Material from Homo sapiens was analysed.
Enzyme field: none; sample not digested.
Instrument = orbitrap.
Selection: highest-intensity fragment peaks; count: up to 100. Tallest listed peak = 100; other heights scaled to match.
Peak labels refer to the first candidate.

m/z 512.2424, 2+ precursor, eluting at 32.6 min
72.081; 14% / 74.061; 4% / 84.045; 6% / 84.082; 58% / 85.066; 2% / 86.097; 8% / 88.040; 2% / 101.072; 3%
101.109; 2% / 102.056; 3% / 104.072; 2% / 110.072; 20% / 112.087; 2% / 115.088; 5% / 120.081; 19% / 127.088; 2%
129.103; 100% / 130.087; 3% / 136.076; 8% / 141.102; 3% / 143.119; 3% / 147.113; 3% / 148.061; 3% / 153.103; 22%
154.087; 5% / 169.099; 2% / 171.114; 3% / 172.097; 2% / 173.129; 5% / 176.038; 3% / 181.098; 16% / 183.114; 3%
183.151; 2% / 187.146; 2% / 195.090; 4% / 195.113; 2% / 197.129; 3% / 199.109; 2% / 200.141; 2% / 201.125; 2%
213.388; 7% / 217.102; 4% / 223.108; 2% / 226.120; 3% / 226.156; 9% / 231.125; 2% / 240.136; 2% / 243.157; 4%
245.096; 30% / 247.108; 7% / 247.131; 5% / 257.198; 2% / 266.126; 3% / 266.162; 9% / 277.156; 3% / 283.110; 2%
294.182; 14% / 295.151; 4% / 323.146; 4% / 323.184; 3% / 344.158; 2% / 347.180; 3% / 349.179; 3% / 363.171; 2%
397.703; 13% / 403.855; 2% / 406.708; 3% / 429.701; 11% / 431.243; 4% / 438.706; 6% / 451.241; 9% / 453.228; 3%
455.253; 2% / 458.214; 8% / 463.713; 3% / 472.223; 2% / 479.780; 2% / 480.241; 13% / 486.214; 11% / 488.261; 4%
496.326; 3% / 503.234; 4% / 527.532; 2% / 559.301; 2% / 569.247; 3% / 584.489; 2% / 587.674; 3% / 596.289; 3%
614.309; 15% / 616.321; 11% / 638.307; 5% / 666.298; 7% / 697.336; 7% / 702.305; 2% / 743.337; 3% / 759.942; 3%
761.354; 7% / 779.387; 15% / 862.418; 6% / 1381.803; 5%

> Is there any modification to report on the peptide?
Yes, report oxidation on M2.

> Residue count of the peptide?
9 residues long.

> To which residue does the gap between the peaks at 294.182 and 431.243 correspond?
The gap equals 137.061 and corresponds to histidine (H), which has a residue mass of 137.059.

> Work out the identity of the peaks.
K-17 immonium at 84.082, b2 at 245.096, H immonium at 110.072, F immonium at 120.081, b2-64 at 181.098, y7 at 779.387, y2 at 294.182, parent-64^2 at 480.241, y6 at 616.321, b8^2 at 429.701, Y immonium at 136.076, b7-64 at 666.298, y8-64 at 862.418, y4 at 488.261, y3 at 431.243, internal GAGH at 323.146, parent-18^2 at 503.234, a2 at 217.102, y2-17 at 277.156, y8^2 at 463.713, internal GHK at 323.184, internal AGH at 266.126, y5 at 559.301, K immonium at 101.109, b5-64 at 472.223, b3-64 at 344.158

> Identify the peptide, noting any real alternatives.
PM[Oxidation]YGAGHKF (near certain, 99%)

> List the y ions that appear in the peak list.
y2, y3, y4, y5, y6, y7 and y8.

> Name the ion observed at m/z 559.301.
You are looking at y5 at m/z 559.301, which corresponds to the last 5 residues (AGHKF), charge 1+.

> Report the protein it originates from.
Dual E2 ubiquitin-conjugating enzyme/E3 ubiquitin-protein ligase BIRC6 (BIRC6, Q9NR09), residues 3847 to 3855.

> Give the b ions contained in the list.
b2 and b8.